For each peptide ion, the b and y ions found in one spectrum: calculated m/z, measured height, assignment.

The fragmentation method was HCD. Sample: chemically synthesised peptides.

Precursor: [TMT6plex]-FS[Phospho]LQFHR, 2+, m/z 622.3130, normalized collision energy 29
<peaks>
175.119 / 100 (y1)
312.178 / 28 (y2)
377.239 / 24 (b1)
459.246 / 29 (y3)
535.257 / 4 (b6^2)
544.237 / 14 (b2)
587.305 / 17 (y4)
700.389 / 43 (y5)
785.380 / 11 (b4)
867.387 / 3 (y6)
932.448 / 8 (b5)
1069.507 / 12 (b6)
</peaks>

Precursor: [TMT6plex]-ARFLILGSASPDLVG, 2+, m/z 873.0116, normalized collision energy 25
<peaks>
175.108 / 1 (y2)
288.192 / 1 (y3)
500.271 / 13 (y5)
579.863 / 3 (b9^2)
587.304 / 3 (y6)
623.379 / 14 (b10^2)
717.461 / 2 (b4)
729.419 / 88 (b12^2)
785.961 / 83 (b13^2)
802.394 / 2 (y9)
830.545 / 3 (b5)
835.496 / 100 (b14^2)
915.478 / 1 (y10)
943.629 / 6 (b6)
1000.651 / 2 (b7)
1087.682 / 2 (b8)
1158.720 / 5 (b9)
1245.752 / 14 (b10)
1457.831 / 3 (b12)
1570.915 / 2 (b13)
</peaks>

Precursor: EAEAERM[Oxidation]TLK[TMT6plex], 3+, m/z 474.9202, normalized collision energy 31
<peaks>
201.087 / 20 (b2)
245.184 / 2 (y2^2)
330.130 / 2 (b3)
376.276 / 100 (y1)
447.276 / 23 (y5^2)
489.360 / 34 (y2)
511.797 / 37 (y6^2)
547.315 / 64 (y7^2)
590.407 / 12 (y3)
611.837 / 48 (y8^2)
647.355 / 11 (y9^2)
737.443 / 2 (y4)
</peaks>

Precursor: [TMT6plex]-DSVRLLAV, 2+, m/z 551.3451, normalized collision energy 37
<peaks>
118.086 / 17 (y1)
189.123 / 43 (y2)
302.207 / 3 (y3)
344.203 / 100 (b4^2)
345.197 / 44 (b1)
400.745 / 24 (b5^2)
432.229 / 29 (b2)
457.287 / 53 (b6^2)
492.806 / 52 (b7^2)
531.298 / 34 (b3)
571.393 / 6 (y5)
687.399 / 2 (b4)
757.493 / 59 (y7)
800.483 / 1 (b5)
913.567 / 2 (b6)
</peaks>

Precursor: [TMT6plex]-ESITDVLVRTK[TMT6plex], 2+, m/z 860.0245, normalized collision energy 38
<peaks>
359.213 / 86 (b1)
376.276 / 30 (y1)
423.292 / 3 (y5^2)
446.245 / 74 (b2)
472.826 / 50 (y6^2)
477.323 / 36 (y2)
530.340 / 5 (y7^2)
559.329 / 34 (b3)
580.864 / 3 (y8^2)
621.866 / 10 (b9^2)
633.424 / 14 (y3)
660.377 / 14 (b4)
672.390 / 5 (b10^2)
680.922 / 19 (y10^2)
732.493 / 10 (y4)
775.404 / 100 (b5)
845.577 / 17 (y5)
874.472 / 26 (b6)
944.645 / 76 (y6)
987.556 / 16 (b7)
1059.672 / 15 (y7)
1086.624 / 10 (b8)
1160.720 / 24 (y8)
1242.725 / 2 (b9)
1273.804 / 7 (y9)
1360.836 / 23 (y10)
</peaks>

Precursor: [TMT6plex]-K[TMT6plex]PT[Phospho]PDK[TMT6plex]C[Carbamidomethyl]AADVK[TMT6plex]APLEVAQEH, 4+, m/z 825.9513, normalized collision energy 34
<peaks>
156.077 / 100 (y1)
285.119 / 23 (y2)
294.218 / 12 (b1^2)
342.744 / 1 (b2^2)
413.178 / 7 (y3)
433.251 / 7 (b3^2)
484.215 / 13 (y4)
539.291 / 3 (b5^2)
583.283 / 7 (y5)
587.428 / 39 (b1)
617.993 / 1 (b10^3)
675.883 / 1 (y10^2)
712.326 / 2 (y6)
717.920 / 3 (b6^2)
725.417 / 16 (y11^2)
742.077 / 10 (y16^3)
770.102 / 2 (b12^3)
782.930 / 3 (y12^2)
793.781 / 7 (b13^3)
797.935 / 3 (b7^2)
812.770 / 36 (y18^3)
863.826 / 3 (b15^3)
905.459 / 2 (y20^3)
906.841 / 10 (b16^3)
922.463 / 6 (y8)
926.486 / 5 (b10^2)
939.863 / 7 (b17^3)
963.542 / 10 (b18^3)
993.500 / 3 (y9)
1006.229 / 5 (b19^3)
1049.243 / 9 (b20^3)
1077.575 / 5 (b5)
1112.612 / 2 (y16^2)
1218.651 / 5 (y18^2)
</peaks>

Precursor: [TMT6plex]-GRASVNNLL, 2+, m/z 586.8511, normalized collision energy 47
<peaks>
132.102 / 18 (y1)
245.186 / 10 (y2)
287.192 / 42 (b1)
301.185 / 25 (b4^2)
350.719 / 10 (b5^2)
359.229 / 13 (y3)
407.740 / 100 (b6^2)
443.293 / 13 (b2)
464.762 / 63 (b7^2)
473.272 / 4 (y4)
514.330 / 5 (b3)
521.304 / 1 (b8^2)
572.340 / 1 (y5)
601.362 / 12 (b4)
700.430 / 11 (b5)
814.473 / 32 (b6)
928.516 / 30 (b7)
</peaks>

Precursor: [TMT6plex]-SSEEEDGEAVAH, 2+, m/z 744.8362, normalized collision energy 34
<peaks>
156.077 / 100 (y1)
227.114 / 66 (y2)
317.202 / 7 (b1)
397.219 / 6 (y4)
533.277 / 9 (b3)
662.319 / 6 (b4)
791.362 / 11 (b5)
906.389 / 33 (b6)
963.410 / 18 (b7)
1092.453 / 43 (b8)
1163.490 / 70 (b9)
1262.559 / 34 (b10)
1333.596 / 31 (b11)
</peaks>

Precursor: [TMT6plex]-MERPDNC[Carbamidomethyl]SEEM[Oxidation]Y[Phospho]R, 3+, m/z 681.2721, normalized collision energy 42
<peaks>
175.119 / 41 (y1)
323.681 / 16 (b3^2)
361.211 / 18 (b1)
372.207 / 2 (b4^2)
418.149 / 17 (y2)
429.721 / 100 (b5^2)
486.742 / 11 (b6^2)
490.253 / 21 (b2)
566.758 / 7 (b7^2)
610.273 / 12 (b8^2)
646.354 / 3 (b3)
674.795 / 32 (b9^2)
739.316 / 31 (b10^2)
858.434 / 14 (b5)
</peaks>

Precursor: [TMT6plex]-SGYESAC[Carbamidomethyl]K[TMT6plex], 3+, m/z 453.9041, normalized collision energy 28
<peaks>
268.657 / 28 (y2^2)
304.175 / 11 (y3^2)
347.691 / 5 (y4^2)
376.276 / 44 (y1)
536.306 / 100 (y2)
537.287 / 44 (b3)
607.344 / 64 (y3)
666.330 / 20 (b4)
694.376 / 32 (y4)
753.362 / 5 (b5)
823.418 / 3 (y5)
824.399 / 5 (b6)
</peaks>

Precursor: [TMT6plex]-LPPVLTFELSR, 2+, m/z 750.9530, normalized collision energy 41
<peaks>
175.119 / 22 (y1)
262.151 / 5 (y2)
343.254 / 68 (b1)
375.235 / 17 (y3)
440.307 / 5 (b2)
504.278 / 6 (y4)
531.303 / 4 (y9^2)
579.830 / 9 (y10^2)
636.428 / 12 (b4)
651.346 / 11 (y5)
749.512 / 7 (b5)
752.394 / 18 (y6)
850.560 / 4 (b6)
865.478 / 28 (y7)
964.546 / 12 (y8)
1061.599 / 38 (y9)
1126.671 / 3 (b8)
1158.652 / 100 (y10)
</peaks>

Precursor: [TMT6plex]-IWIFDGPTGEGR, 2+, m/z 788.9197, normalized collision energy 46
<peaks>
175.119 / 31 (y1)
232.140 / 56 (y2)
343.254 / 96 (b1)
418.204 / 11 (y4)
519.252 / 3 (y5)
529.334 / 50 (b2)
616.305 / 7 (y6)
642.418 / 20 (b3)
673.326 / 100 (y7)
788.353 / 3 (y8)
789.486 / 3 (b4)
904.513 / 9 (b5)
935.422 / 3 (y9)
961.534 / 6 (b6)
1048.506 / 2 (y10)
1234.585 / 2 (y11)
</peaks>

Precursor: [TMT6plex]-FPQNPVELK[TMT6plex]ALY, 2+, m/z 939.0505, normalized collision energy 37
<peaks>
377.239 / 100 (b1)
474.291 / 6 (b2)
602.350 / 20 (b3)
716.393 / 44 (b4)
723.460 / 34 (y4)
750.935 / 6 (y11^2)
756.453 / 38 (b9^2)
791.971 / 29 (b10^2)
813.446 / 4 (b5)
836.544 / 28 (y5)
848.514 / 20 (b11^2)
912.514 / 11 (b6)
965.587 / 28 (y6)
1041.557 / 24 (b7)
1064.655 / 6 (y7)
1154.641 / 13 (b8)
1161.708 / 62 (y8)
1275.751 / 22 (y9)
1403.810 / 4 (y10)
1500.862 / 49 (y11)
</peaks>

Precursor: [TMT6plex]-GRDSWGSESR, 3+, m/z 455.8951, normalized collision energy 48
<peaks>
175.119 / 83 (y1)
222.150 / 24 (b2^2)
262.151 / 100 (y2)
279.664 / 37 (b3^2)
287.192 / 16 (b1)
323.180 / 6 (b4^2)
391.194 / 9 (y3)
443.293 / 4 (b2)
444.730 / 16 (b6^2)
478.226 / 15 (y4)
488.246 / 6 (b7^2)
535.247 / 62 (y5)
552.767 / 4 (b8^2)
721.326 / 13 (y6)
808.358 / 12 (y7)
</peaks>